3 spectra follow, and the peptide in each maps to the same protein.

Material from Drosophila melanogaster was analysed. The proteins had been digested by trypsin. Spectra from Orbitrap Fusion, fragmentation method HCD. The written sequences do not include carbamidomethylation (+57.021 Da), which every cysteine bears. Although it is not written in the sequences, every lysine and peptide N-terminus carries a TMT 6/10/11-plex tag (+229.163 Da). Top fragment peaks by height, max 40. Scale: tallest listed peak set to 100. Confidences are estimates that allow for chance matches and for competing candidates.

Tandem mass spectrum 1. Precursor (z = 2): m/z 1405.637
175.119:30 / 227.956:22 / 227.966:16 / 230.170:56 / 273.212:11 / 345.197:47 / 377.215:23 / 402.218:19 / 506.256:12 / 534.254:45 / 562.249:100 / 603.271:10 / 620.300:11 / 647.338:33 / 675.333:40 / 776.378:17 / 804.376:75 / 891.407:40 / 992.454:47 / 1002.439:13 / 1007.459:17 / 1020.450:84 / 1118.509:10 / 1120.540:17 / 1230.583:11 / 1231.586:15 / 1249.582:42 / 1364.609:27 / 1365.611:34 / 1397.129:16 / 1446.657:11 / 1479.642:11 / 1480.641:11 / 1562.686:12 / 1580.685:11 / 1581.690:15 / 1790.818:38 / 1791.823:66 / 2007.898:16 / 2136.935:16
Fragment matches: b_3 at 562.249, b_7 at 1020.450, b_5 at 804.376, y_15 isotope at 1791.823, cleaved tag at 230.170, b_1 at 345.197, a_7 at 992.454, a_3 at 534.254, y_10 at 1249.582, b_6 at 891.407, b_4 at 675.333, y_15 at 1790.818, y_11 isotope at 1365.611, a_4 at 647.338, y_1 at 175.119, y_11 at 1364.609, y_3 at 377.215, b_2 at 402.218, a_5 at 776.378, y_8 at 1007.459, y_9 at 1120.540, p-NH3++ at 1397.129, y_13 isotope at 1581.690, b_9 isotope at 1231.586, b_7-H2O at 1002.439, y_4 at 506.256, y_13-H2O at 1562.686, y_5 at 620.300, y_12 isotope at 1480.641, b_11 at 1446.657, y_12 at 1479.642, y_13 at 1580.685, b_9 at 1230.583, y_5-NH3 at 603.271
Rank 1: DGCIESEPLTDDELNCLNETTR
Estimated confidence: very high
Also possible: n/a

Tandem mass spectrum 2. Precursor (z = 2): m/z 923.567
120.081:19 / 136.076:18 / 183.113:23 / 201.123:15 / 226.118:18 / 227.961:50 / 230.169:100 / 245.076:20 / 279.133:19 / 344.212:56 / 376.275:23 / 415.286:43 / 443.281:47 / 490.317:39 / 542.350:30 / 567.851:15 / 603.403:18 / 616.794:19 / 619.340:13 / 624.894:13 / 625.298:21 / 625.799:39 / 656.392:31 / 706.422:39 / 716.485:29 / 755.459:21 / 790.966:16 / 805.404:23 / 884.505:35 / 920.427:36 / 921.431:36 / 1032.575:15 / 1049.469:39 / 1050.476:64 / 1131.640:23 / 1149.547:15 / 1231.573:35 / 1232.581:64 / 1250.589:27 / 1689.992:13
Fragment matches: cleaved tag at 230.169, b_1 at 344.212, b_2 at 443.281, a_2 at 415.286, y_2 at 490.317, b_6 at 884.505, b_4 at 656.392, b_3 at 542.350, y_4 at 716.485, y_1 at 376.275, b_5 at 755.459, imm(F) at 120.081, y_3 at 603.403
Rank 1: NVVNVEFVLINK
Estimated confidence: very high
Also possible: n/a

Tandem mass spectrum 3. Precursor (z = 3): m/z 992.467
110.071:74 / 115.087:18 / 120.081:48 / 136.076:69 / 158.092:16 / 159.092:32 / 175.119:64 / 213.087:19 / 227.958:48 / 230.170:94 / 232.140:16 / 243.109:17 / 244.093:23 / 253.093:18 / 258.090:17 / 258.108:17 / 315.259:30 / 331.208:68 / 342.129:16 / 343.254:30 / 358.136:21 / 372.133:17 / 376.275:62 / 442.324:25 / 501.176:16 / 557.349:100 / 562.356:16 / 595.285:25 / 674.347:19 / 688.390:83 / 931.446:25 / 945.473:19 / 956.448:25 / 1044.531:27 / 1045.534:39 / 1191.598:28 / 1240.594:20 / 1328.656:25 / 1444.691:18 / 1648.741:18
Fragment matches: b_3 at 557.349, cleaved tag at 230.170, b_4 at 688.390, imm(H) at 110.071, y_3 at 331.208, y_1 at 175.119, imm(F) at 120.081, b_1 at 343.254, a_1 at 315.259, y_10 at 1191.598, y_9 at 1044.531, y_8 at 931.446, y_11 at 1328.656, b_2 at 442.324, int(NE) at 244.093, b_6 at 945.473, y_6 at 674.347, int(DH) at 253.093, int(PCN) at 372.133, int(QE) at 258.108, int(PC) at 258.090, y_1-NH3 at 158.092, y_2 at 232.140, int(PCNE) at 501.176
Rank 1: IVDMPCNEMNVDHFIQEVEDVGR
Estimated confidence: very high
Also possible: n/a

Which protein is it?
Granny smith, isoform F (grsm, A0A0C4FEI8).

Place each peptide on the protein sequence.
NVVNVEFVLINK (284-295), DGCIESEPLTDDELNCLNETTR (296-317), IVDMPCNEMNVDHFIQEVEDVGR (325-347).

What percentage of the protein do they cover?
57 of 655 residues, which is 9%.